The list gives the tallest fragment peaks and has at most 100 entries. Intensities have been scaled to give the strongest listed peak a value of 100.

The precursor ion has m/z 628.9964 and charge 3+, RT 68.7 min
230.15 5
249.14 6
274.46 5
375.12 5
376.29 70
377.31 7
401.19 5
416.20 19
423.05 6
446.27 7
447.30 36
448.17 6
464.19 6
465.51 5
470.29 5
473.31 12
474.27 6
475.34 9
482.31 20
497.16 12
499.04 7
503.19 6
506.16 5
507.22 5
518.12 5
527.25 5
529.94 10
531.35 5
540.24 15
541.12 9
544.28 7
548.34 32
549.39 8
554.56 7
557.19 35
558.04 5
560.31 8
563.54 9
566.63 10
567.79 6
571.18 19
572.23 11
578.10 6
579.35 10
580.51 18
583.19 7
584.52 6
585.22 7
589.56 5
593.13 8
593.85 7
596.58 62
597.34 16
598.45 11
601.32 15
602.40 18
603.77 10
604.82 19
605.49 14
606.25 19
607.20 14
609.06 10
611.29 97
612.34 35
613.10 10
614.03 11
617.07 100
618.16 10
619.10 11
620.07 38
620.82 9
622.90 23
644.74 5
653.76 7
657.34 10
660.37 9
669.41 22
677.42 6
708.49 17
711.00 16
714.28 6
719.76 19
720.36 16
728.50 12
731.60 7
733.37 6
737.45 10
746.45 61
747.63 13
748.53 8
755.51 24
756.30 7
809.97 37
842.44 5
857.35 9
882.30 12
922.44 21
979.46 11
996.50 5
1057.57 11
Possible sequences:
#1 TFTTQETITNAETAK[TMT6plex] (0.99)
Molecular formula: C78[13C]4H134N19[15N]O30 | Error: -0.3 ppm | Share of listed intensity explained: 30% | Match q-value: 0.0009 | From protein: Glucose-6-phosphate isomerase (GPI, P06744) | Residues: 212-226 | Protein's organism: Homo sapiens | Neutral mass: 1883.967 Da | Order taken from the database: T1-F2, T3-Q5, T7-I8, T9-A11
Peak identities: {"y1 +K[TMT6plex]": 376.29, "y2 +A": 447.30, "y3 +T": 548.34, "y4 +E": 677.42, "y7++ +TNA": 482.31, "y9++ +TI": 589.56, "y10++ +E": 653.76, "b2 +TF": 249.14, "b5 +TTQ": 579.35, "b8 +ETI": 922.44, "b11++ +TNA": 604.82, "b12++ +E": 669.41, "b13++ +T": 719.76, "b14++ +A": 755.51, "y3-NH3": 531.35, "y13-H2O++": 809.97, "b13-H2O++": 711.00, "b14-H2O++": 746.45, "y4-NH3 or b12-H2O++": 660.37, "y1 isotope": 377.31, "y2 isotope": 448.17, "y3 isotope": 549.39}

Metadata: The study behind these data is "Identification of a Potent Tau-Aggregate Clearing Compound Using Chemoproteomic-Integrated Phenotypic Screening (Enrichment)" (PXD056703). Organism: Homo sapiens. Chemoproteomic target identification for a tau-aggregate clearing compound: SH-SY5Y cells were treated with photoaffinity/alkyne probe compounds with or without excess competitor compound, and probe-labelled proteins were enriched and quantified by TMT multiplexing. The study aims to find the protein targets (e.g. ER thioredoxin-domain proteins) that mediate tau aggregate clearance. Conditions of this sample: strain: SH-SY5Y; material: cell lysate; extract: streptavidin enrichment of probe-labelled proteins. The protein sample was treated with trypsin for digestion. Fragment spectra were generated by CID and measured on Orbitrap Fusion Lumos. The fragment scans are low resolution (about ±0.5 m/z).